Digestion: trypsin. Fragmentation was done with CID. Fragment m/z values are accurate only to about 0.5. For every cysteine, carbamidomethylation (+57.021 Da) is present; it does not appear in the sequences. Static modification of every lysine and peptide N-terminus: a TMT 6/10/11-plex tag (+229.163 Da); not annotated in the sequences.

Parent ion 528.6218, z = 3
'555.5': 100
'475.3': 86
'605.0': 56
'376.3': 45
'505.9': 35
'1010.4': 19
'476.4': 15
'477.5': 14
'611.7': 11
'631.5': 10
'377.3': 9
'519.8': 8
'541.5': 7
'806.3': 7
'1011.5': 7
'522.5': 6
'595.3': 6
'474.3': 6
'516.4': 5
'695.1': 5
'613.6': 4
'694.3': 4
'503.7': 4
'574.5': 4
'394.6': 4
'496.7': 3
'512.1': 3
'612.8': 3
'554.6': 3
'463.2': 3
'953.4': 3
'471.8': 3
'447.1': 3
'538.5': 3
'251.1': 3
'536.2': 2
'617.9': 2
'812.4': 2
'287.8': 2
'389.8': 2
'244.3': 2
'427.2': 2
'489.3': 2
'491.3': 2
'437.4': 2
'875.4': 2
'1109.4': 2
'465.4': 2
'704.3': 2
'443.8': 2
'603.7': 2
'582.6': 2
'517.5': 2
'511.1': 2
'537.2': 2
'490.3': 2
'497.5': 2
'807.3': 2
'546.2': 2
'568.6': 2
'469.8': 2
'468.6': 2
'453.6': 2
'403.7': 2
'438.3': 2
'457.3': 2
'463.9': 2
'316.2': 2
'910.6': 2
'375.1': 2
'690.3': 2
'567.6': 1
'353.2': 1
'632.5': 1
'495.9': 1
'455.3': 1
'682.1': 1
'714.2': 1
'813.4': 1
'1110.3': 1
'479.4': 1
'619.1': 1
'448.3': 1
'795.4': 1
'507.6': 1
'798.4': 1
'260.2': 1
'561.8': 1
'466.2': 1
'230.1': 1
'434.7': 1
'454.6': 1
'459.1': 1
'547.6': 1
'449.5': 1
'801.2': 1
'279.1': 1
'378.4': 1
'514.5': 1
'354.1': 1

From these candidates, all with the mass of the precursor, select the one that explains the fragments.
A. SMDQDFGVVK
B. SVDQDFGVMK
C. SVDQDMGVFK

A
Match counts for b and y ions: 15 for A, 3 for B and 2 for C.

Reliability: confident
Peaks accounted for: [(376.3, "y1"), (475.3, "y2"), (574.5, "y3"), (287.8, "y3++"), (631.5, "y4"), (389.8, "y5++"), (806.3, "b5"), (953.4, "b6"), (1010.4, "b7"), (505.9, "b7++"), (555.5, "b8++"), (605.0, "b9++"), (377.3, "y1 isotope"), (476.4, "y2 isotope"), (632.5, "y4 isotope"), (807.3, "b5 isotope"), (1011.5, "b7 isotope")]